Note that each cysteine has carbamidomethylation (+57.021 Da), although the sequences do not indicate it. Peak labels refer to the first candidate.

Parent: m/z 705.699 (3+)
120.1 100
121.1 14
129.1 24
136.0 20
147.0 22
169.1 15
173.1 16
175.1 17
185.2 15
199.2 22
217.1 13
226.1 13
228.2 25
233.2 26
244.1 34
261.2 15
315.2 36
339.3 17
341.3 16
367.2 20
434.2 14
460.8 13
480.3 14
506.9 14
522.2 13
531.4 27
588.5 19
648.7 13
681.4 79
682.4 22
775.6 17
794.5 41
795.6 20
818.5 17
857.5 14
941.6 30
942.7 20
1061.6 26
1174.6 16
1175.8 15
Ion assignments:
- immonium F, 120.1
- y1-H2O, 129.1
- y1, 147.0
- b2-H2O, 226.1
- b2, 244.1
- y3, 315.2
- b3-H2O, 339.3
- y7++, 341.3
- y4-H2O, 434.2
- b9-H2O++, 522.2
- b9++, 531.4
- y7, 681.4
- y7 isotope, 682.4
- y8, 794.5
- y8 isotope, 795.6
- b7, 857.5
- y9, 941.6
- y9 isotope, 942.7
- b9, 1061.6
- b10, 1174.6
- b10 isotope, 1175.8
Peptide candidates:
* DQLKENEFGLFLGTAHPAK, probability 0.99
Elemental formula: C96H147N25O29
Intensity explained: 65%
Bonds covered: 8 of 18
Protein: Threonine synthase (thrC, P57289)
Position in protein: 365-383
Precursor neutral mass: 2114.075 Da

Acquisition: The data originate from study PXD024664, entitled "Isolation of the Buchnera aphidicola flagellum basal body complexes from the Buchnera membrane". The analysed material came from Buchnera aphidicola str. APS (Acyrthosiphon pisum). Sample conditions: strain: APS (symbiont of Acyrthosiphon pisum); material: Buchnera cells isolated from pea aphids; host: Acyrthosiphon pisum line LSR1, 4th instar. Proteolytic enzyme: trypsin. Tandem mass spectra were obtained on Orbitrap Fusion. Fragment tolerance: 0.5 m/z.